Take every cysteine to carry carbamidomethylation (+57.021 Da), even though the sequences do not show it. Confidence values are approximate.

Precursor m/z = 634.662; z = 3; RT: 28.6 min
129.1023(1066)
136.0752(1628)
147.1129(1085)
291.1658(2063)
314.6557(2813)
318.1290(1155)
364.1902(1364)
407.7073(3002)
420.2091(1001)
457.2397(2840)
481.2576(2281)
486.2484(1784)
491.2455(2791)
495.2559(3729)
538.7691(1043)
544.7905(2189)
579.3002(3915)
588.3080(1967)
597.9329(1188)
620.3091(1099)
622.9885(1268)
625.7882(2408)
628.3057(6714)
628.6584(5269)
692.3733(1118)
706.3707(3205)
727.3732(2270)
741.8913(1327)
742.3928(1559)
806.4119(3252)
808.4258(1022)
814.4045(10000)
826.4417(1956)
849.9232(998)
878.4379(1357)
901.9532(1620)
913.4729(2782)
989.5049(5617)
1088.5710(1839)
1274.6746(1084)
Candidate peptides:
1. VGERPLSSYVSVHAESGK, high, 99%
Calculated mass: 1900.9643 Da; Neutral mass: 1900.964 Da
Peak labels:
* 147.1129 = y(1)
* 291.1658 = y(3)
* 420.2091 = y(4)
* 491.2455 = y(5)
* 628.3057 = y(6)
* 314.6557 = y(6)^2
* 727.3732 = y(7)
* 364.1902 = y(7)^2
* 814.4045 = y(8)
* 407.7073 = y(8)^2
* 913.4729 = y(9)
* 457.2397 = y(9)^2
* 538.7691 = y(10)^2
* 901.9532 = y(17)^2
* 826.4417 = b(8)
* 989.5049 = b(9)
* 495.2559 = b(9)^2
* 1088.5710 = b(10)
* 544.7905 = b(10)^2
* 588.3080 = b(11)^2
* 1274.6746 = b(12)
* 706.3707 = b(13)^2
* 741.8913 = b(14)^2
* 806.4119 = b(15)^2
* 849.9232 = b(16)^2
* 878.4379 = b(17)^2
* 808.4258 = b(8)-18
* 486.2484 = b(9)-18^2
* 579.3002 = b(11)-18^2
* 129.1023 = a(2)
* 628.6584 = p-18^3
* 136.0752 = imm. Y
* 742.3928 = b(14)^2 13C

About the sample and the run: Experimental condition: run type: standard. Which fragmentation method? HCD. Source: synthetic peptides.